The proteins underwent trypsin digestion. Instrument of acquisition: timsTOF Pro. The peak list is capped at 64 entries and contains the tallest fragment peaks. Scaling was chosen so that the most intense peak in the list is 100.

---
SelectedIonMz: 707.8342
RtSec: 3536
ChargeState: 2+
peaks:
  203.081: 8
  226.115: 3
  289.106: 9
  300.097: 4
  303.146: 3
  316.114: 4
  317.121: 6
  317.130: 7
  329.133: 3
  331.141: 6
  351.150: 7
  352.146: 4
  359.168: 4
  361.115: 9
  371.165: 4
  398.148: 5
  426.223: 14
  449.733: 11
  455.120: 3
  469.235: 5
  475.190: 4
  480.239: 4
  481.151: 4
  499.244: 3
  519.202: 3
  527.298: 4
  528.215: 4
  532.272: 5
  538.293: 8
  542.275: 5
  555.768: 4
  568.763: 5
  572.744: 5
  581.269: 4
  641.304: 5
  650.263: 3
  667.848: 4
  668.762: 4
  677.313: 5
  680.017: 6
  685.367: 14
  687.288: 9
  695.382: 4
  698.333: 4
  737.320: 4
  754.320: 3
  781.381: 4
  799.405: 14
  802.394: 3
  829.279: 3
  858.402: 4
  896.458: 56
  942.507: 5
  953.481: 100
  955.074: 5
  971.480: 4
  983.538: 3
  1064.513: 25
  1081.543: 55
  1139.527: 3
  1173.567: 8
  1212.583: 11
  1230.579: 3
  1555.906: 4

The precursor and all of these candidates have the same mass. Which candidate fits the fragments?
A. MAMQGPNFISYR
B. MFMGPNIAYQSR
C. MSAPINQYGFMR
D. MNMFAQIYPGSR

Best fit: A

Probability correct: 99%
Marked peaks: 203.081 = b2; 316.114 = b3-H2O; 331.141 = int(AMQ); 359.168 = int(PNF); 519.202 = b5; 532.272 = y9-H2O++; 538.293 = y4; 685.367 = y5; 781.381 = y6-H2O; 799.405 = y6; 896.458 = y7; 953.481 = y8; 1064.513 = y9-NH3; 1081.543 = y9; 1212.583 = y10